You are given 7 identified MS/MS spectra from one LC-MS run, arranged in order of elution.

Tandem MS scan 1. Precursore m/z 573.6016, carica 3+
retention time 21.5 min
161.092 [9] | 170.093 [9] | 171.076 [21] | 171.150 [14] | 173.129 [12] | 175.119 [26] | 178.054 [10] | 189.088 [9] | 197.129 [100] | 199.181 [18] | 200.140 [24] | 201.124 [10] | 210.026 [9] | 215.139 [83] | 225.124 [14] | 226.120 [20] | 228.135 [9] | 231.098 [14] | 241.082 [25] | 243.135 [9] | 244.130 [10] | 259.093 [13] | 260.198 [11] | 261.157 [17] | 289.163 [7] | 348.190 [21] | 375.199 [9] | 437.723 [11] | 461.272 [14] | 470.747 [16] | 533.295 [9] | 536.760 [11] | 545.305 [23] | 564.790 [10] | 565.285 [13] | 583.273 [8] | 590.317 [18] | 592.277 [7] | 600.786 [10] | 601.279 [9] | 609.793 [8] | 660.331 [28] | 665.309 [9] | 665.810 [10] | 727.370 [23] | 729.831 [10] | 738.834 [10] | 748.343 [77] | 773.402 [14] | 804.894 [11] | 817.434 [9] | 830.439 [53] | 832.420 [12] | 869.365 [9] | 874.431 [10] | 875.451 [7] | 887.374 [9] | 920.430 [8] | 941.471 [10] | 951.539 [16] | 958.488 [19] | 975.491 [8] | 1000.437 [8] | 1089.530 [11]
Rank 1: EIEEENTFHEISNK, 0.99
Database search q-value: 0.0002
Labelled peaks: a(2) = 215.139 | b(2)-18 = 225.124 | b(2) = 243.135 | y(2)-17 = 244.130 | y(2) = 261.157 | y(3) = 348.190 | y(7)^2+ = 437.723 | y(4) = 461.272 | y(9)-17^2+ = 536.760 | y(5) = 590.317 | y(10)-18^2+ = 600.786 | y(10)-17^2+ = 601.279 | y(10)^2+ = 609.793 | y(11)-18^2+ = 665.309 | y(11)-17^2+ = 665.810 | y(6) = 727.370 | b(12)^2+ = 729.831 | y(12)^2+ = 738.834 | y(7) = 874.431 | y(8) = 975.491 | y(9) = 1089.530

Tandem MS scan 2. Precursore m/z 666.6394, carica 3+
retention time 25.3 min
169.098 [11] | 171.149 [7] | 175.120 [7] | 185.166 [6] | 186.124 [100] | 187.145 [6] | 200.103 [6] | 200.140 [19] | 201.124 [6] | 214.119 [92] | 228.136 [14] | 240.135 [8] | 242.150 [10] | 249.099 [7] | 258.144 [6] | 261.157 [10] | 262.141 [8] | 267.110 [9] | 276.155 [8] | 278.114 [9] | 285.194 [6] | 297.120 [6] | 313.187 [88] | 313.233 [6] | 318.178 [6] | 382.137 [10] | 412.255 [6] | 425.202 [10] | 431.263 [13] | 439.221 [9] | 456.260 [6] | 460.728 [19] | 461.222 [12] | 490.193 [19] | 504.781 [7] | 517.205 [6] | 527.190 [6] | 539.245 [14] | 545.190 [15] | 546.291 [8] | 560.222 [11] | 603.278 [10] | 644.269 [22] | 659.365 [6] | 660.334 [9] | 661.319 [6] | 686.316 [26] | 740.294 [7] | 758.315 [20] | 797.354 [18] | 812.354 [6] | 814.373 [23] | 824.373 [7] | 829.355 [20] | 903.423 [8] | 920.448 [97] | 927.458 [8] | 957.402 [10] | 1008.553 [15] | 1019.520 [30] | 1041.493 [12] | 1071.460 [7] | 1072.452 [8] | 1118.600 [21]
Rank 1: EHDYVNAQNIQFNYDK, 0.99
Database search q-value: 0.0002
Labelled peaks: b(2)-18 = 249.099 | y(2) = 262.141 | b(2) = 267.110 | b(3) = 382.137 | y(3) = 425.202 | a(4) = 517.205 | b(4)-18 = 527.190 | y(4) = 539.245 | b(4) = 545.190 | b(5) = 644.269 | y(5) = 686.316 | b(6)-18 = 740.294 | b(6) = 758.315 | y(6)-17 = 797.354 | y(6) = 814.373 | b(7) = 829.355 | y(7) = 927.458 | b(8) = 957.402 | y(8) = 1041.493 | b(9) = 1071.460
Likely interfering peptide: NVVVPYNDIGNK/2 at m/z 666.35, with b(2) = 214.119 | y(2) = 261.157 | b(3) = 313.187 | y(3) = 318.178 | b(4) = 412.255 | y(4) = 431.263 | y(5) = 546.291 | y(6) = 660.334 | y(8) = 920.448 | y(9) = 1019.520

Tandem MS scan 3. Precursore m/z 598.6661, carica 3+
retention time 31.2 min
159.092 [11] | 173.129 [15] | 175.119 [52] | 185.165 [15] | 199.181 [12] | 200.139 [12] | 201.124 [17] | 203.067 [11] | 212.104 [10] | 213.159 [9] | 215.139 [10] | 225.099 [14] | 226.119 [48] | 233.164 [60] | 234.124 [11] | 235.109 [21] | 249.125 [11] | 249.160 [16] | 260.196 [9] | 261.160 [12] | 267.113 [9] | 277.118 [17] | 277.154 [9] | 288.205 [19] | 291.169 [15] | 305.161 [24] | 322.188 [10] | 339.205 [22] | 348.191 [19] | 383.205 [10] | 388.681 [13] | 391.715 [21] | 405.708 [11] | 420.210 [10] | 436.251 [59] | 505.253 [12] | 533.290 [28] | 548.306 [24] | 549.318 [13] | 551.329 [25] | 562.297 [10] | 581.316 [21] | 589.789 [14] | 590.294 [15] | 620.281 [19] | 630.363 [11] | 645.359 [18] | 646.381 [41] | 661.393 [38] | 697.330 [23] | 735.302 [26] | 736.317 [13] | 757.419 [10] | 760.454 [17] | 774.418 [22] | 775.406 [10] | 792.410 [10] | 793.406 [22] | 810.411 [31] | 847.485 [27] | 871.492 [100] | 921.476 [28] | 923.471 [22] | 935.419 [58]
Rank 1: NPNKNELLPQILESGK, 0.99
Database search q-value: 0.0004
Labelled peaks: b(2) = 212.104 | y(3) = 291.169 | int LPQ = 339.205 | b(7)^2+ = 405.708 | y(4) = 420.210 | y(8)^2+ = 436.251 | y(5) = 533.290 | y(6) = 646.381 | b(6) = 697.330 | y(7)-17 = 757.419 | b(7)-18 = 792.410 | b(7) = 810.411 | y(8) = 871.492

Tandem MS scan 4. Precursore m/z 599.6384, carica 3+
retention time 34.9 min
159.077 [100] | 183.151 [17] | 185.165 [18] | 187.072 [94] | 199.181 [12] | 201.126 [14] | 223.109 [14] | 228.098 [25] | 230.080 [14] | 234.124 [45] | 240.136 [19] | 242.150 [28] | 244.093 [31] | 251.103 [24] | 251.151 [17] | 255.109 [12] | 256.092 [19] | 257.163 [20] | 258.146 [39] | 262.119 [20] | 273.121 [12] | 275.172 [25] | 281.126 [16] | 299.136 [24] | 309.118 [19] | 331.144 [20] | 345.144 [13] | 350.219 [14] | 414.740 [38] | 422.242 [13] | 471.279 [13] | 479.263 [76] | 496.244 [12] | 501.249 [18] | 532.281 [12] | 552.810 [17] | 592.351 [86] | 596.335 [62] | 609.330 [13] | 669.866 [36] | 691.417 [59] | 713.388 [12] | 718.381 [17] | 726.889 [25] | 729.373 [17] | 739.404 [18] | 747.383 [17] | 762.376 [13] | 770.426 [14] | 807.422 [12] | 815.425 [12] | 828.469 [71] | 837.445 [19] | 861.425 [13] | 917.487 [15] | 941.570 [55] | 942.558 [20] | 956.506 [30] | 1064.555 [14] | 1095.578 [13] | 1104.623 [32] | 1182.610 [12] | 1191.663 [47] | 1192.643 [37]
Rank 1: ADGTNFSYLHVLGFQK, 0.99
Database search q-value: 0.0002
Labelled peaks: a(2) = 159.077 | b(2) = 187.072 | int SY-28 = 223.109 | int NF-28 = 234.124 | y(4)^2+ = 240.136 | b(3) = 244.093 | int SY = 251.103 | int LH = 251.151 | int GTN-18 = 255.109 | y(2)-18 = 257.163 | y(2)-17 = 258.146 | int NF = 262.119 | int GTN = 273.121 | y(2) = 275.172 | b(4) = 345.144 | int LHV = 350.219 | y(7)^2+ = 414.740 | y(3) = 422.242 | y(8)^2+ = 471.279 | y(4) = 479.263 | int SYLH = 501.249 | y(9)^2+ = 552.810 | y(5) = 592.351 | y(10)^2+ = 596.335 | y(11)^2+ = 669.866 | y(6) = 691.417 | y(12)-17^2+ = 718.381 | y(12)^2+ = 726.889 | y(7) = 828.469 | y(8) = 941.570 | y(9) = 1104.623 | y(10) = 1191.663

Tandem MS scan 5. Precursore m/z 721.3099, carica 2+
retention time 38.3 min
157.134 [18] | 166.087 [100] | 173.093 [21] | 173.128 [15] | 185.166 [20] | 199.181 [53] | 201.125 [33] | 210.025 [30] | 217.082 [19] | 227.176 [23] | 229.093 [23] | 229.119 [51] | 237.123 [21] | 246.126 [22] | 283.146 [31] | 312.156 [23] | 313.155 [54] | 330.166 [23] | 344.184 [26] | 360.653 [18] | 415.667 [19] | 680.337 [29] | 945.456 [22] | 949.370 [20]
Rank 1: IDTYMNNNYFF, 0.99
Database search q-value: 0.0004
Labelled peaks: y(1) = 166.087 | a(2) = 201.125 | int DT = 217.082 | int NN = 229.093 | b(2) = 229.119 | b(3)-18 = 312.156 | y(2) = 313.155 | b(3) = 330.166

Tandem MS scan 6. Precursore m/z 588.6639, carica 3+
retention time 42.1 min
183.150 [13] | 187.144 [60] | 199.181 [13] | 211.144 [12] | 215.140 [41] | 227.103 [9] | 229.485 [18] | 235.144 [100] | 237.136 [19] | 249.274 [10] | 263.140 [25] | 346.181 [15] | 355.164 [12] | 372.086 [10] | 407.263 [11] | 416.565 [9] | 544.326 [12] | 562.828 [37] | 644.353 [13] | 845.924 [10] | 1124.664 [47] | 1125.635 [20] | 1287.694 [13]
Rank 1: YVTIYPEQIIHLFK, 0.90
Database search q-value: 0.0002
Labelled peaks: int TI-28 = 187.144 | int TI = 215.140 | int PE = 227.103 | a(2) = 235.144 | b(2) = 263.140 | b(3)-18 = 346.181 | int PEQ = 355.164 | y(3) = 407.263 | y(4) = 544.326 | y(9)^2+ = 562.828 | y(10)^2+ = 644.353 | y(9) = 1124.664 | y(10) = 1287.694

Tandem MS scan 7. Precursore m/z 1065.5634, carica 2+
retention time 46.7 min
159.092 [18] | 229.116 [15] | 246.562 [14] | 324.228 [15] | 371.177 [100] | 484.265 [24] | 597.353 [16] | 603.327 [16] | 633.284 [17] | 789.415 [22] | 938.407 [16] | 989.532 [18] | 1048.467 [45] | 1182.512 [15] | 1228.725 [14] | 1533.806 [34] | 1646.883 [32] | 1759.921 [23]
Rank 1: C[Carbamidomethyl]PLLLSENTLSLWLDVEK, 0.90
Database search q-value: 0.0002
Labelled peaks: Imm-W = 159.092 | int PLL = 324.228 | b(3) = 371.177 | b(4) = 484.265 | b(5) = 597.353 | y(5) = 603.327 | y(6) = 789.415 | y(8) = 989.532 | y(13) = 1533.806 | y(14) = 1646.883 | y(15) = 1759.921

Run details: The study characterises S-adenosylmethionine synthetase (PfSAMS) of Plasmodium falciparum with a conditional knockdown and proximity-dependent biotin identification (BioID). Parasite lines expressing PfSAMS fused to GFP-BirA were biotin-labelled, and biotinylated proteins from schizonts or gametocytes were enriched on streptavidin and compared with controls to define the PfSAMS interaction network. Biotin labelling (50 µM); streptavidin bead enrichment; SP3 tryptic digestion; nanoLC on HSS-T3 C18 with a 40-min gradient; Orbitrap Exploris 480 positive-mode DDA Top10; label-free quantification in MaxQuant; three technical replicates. Experimental condition: organism: Plasmodium falciparum; strain: NF54; extract: streptavidin pull-down of biotinylated proteins; method: nanoLC-MS/MS Orbitrap Exploris 480 DDA positive mode. The proteins underwent trypsin digestion. Method used for fragmentation: HCD.